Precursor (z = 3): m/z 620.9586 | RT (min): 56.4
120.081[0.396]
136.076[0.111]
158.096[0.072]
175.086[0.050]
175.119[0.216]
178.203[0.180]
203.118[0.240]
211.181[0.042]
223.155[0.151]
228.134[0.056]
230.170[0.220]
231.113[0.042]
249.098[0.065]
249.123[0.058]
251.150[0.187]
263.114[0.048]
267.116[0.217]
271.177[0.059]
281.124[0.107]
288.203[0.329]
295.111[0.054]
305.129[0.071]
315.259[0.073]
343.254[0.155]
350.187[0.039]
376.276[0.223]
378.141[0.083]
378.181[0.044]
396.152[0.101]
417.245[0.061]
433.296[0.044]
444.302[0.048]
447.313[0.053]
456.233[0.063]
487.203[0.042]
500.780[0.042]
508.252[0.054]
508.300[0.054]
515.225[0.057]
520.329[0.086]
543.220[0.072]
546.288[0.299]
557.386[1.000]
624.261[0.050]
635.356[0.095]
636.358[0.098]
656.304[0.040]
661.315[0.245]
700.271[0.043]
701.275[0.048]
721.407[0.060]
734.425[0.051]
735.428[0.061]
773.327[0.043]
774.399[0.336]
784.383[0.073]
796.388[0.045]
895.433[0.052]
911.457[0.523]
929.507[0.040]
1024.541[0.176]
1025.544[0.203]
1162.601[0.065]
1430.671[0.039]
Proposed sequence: M(ox)FFEEHLHLDEEIR (very strong)
Calculated monoisotopic mass: 1859.8512 Da; Precursor mass error: +1.5 ppm; Protein match: Acireductone dioxygenase (Adi1, Q99JT9); Protein positions: 83-96; Precursor neutral mass: 1859.854 Da; Stretches of unproven order: M1-F2, F3-E5
Labelled peaks:
120.081[0.396] [immonium F]
136.076[0.111] [unassigned]
158.096[0.072] [unassigned]
175.086[0.050] [unassigned]
175.119[0.216] [y1]
178.203[0.180] [unassigned]
203.118[0.240] [unassigned]
211.181[0.042] [unassigned]
223.155[0.151] [unassigned]
228.134[0.056] [unassigned]
230.170[0.220] [unassigned]
231.113[0.042] [b2-CH4SO]
249.098[0.065] [unassigned]
249.123[0.058] [unassigned]
251.150[0.187] [unassigned]
263.114[0.048] [unassigned]
267.116[0.217] [a2]
271.177[0.059] [y2-NH3]
281.124[0.107] [unassigned]
288.203[0.329] [y2]
295.111[0.054] [b2]
305.129[0.071] [unassigned]
315.259[0.073] [unassigned]
343.254[0.155] [unassigned]
350.187[0.039] [unassigned]
376.276[0.223] [unassigned]
378.141[0.083] [internal-EEH-H2O]
378.181[0.044] [b3-CH4SO]
396.152[0.101] [internal-EEH]
417.245[0.061] [y3]
433.296[0.044] [unassigned]
444.302[0.048] [unassigned]
447.313[0.053] [unassigned]
456.233[0.063] [y7 2+]
487.203[0.042] [internal-LDEE]
500.780[0.042] [unassigned]
508.252[0.054] [unassigned]
508.300[0.054] [unassigned]
515.225[0.057] [unassigned]
520.329[0.086] [unassigned]
543.220[0.072] [internal-FEEH]
546.288[0.299] [y4]
557.386[1.000] [unassigned]
624.261[0.050] [unassigned]
635.356[0.095] [unassigned]
636.358[0.098] [unassigned]
656.304[0.040] [unassigned]
661.315[0.245] [y5]
700.271[0.043] [b5]
701.275[0.048] [unassigned]
721.407[0.060] [unassigned]
734.425[0.051] [unassigned]
735.428[0.061] [unassigned]
773.327[0.043] [b6-CH4SO]
774.399[0.336] [y6]
784.383[0.073] [unassigned]
796.388[0.045] [unassigned]
895.433[0.052] [unassigned]
911.457[0.523] [y7]
929.507[0.040] [unassigned]
1024.541[0.176] [y8]
1025.544[0.203] [y8 isotope]
1162.601[0.065] [unassigned]
1430.671[0.039] [unassigned]

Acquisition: organism=Mus musculus. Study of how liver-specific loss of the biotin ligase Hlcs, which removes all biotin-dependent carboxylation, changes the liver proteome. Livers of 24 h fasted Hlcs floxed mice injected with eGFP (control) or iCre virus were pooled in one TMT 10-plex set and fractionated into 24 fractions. Digest: trypsin. MS instrument: Orbitrap Fusion Lumos | fragmentation: HCD.